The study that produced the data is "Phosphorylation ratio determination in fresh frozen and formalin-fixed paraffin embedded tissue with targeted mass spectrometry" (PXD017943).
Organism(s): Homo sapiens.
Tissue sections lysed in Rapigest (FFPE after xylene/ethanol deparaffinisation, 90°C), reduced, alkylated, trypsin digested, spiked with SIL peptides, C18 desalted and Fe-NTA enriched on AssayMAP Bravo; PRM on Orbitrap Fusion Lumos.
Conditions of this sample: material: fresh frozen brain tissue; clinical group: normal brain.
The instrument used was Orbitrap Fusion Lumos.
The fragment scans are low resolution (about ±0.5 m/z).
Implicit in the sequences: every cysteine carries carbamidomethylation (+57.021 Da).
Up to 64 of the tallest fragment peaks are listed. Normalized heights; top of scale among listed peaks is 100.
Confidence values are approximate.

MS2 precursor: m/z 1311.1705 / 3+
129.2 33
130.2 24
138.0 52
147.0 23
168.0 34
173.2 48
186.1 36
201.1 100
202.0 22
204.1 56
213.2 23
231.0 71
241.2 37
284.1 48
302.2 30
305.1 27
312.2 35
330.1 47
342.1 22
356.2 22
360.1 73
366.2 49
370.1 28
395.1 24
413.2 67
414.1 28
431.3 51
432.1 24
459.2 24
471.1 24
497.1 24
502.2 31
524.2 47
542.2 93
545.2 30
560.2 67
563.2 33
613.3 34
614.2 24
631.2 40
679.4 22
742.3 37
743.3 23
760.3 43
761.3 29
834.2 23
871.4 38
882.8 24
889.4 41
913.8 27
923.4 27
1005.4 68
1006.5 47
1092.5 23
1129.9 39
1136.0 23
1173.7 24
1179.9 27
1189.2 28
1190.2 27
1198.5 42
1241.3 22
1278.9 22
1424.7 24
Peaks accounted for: nothing assigned
Top candidate: no confident match